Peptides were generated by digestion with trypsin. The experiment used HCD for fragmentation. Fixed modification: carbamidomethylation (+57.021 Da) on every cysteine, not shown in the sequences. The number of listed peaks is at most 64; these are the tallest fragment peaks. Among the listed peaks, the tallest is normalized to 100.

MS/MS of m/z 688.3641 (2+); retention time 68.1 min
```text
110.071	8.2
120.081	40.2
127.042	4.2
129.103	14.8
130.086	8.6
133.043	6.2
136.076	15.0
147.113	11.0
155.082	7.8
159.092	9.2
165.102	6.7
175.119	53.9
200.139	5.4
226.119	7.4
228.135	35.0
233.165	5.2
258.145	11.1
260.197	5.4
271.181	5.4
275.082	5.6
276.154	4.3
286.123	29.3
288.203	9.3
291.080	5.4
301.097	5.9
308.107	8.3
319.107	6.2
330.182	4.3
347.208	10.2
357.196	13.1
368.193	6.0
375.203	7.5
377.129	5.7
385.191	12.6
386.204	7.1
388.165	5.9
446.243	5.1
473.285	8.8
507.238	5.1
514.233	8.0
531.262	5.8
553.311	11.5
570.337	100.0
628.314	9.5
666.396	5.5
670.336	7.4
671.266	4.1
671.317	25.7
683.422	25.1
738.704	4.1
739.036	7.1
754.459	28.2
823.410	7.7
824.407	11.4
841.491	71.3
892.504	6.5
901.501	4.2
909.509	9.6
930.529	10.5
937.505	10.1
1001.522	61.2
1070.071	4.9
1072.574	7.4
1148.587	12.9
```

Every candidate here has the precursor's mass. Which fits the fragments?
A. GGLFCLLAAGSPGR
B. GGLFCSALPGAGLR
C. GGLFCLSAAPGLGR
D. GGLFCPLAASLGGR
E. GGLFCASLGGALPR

GGLFCSALPGAGLR, option B.

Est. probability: 0.99
Marked peaks: 175.119 y1 | 288.203 y2 | 473.285 y5 | 570.337 y6 | 683.422 y7 | 754.459 y8 | 841.491 y9 | 1001.522 y10 | 1148.587 y11 | 228.135 b3 | 375.203 b4 | 271.181 y2-NH3 | 553.311 y6-NH3 | 666.396 y7-NH3 | 357.196 b4-H2O | 200.139 a3 | 347.208 a4 | 155.082 internal PG | 226.119 internal PGA | 301.097 internal CSA-H2O | 308.107 internal FC | 319.107 internal CSA | 120.081 imm(F) | 133.043 imm(C(cam))